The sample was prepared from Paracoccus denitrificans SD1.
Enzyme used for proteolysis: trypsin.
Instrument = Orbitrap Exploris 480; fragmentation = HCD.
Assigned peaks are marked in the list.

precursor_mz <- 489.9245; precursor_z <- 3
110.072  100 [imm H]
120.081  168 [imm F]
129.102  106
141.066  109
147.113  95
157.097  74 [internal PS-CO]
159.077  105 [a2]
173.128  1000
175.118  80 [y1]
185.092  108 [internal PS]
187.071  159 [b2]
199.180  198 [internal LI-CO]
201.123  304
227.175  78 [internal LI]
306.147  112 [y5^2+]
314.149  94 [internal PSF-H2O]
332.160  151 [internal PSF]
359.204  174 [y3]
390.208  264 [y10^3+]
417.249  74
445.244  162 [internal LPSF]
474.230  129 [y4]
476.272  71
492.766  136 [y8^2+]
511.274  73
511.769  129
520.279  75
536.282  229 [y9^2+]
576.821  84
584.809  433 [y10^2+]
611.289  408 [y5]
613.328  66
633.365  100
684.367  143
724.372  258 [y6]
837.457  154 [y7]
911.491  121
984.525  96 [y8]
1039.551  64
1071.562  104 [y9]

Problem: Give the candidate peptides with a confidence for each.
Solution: ADLPSFLIHDSPR (prob. 99%)
Probably co-isolated: TVLLQNIAHSIEK, charge 3, m/z 489.28; its peaks: y1 147.113, b2 201.123, y4 476.272, y5 613.328, y6 684.367, y8 911.491, y9 1039.551